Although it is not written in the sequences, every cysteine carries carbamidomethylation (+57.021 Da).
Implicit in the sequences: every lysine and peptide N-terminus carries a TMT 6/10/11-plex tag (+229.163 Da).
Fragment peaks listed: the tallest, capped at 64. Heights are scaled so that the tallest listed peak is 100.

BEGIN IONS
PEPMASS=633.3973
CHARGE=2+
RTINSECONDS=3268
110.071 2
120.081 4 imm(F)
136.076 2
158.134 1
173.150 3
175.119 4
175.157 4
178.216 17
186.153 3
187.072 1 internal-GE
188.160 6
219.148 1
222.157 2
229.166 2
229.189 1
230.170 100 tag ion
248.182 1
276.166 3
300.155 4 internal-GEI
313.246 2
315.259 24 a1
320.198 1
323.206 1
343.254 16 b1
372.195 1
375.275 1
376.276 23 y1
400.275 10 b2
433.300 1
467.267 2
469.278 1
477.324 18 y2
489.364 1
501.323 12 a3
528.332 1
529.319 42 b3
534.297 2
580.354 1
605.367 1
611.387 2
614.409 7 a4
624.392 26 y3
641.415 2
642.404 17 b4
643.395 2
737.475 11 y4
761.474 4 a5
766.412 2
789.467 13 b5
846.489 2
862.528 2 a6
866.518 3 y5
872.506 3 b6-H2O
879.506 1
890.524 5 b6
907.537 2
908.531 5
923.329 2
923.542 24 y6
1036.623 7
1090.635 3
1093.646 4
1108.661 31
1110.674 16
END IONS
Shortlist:
1. IGEIFTK, probability 0.98
Modifications: only the fixed ones
Chemical formula: C54[13C]8H102N10[15N]2O15
Intensity explained: 71%
Backbone bonds with an ion: 6 of 6
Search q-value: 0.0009

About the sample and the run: The sample material stems from Mus musculus. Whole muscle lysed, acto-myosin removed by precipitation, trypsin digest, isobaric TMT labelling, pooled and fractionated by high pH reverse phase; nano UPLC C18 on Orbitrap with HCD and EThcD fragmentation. Recorded for this sample: run type: fraction series; material: soleus muscle. Proteolysis: trypsin. Measured on LTQ Orbitrap Elite (HCD).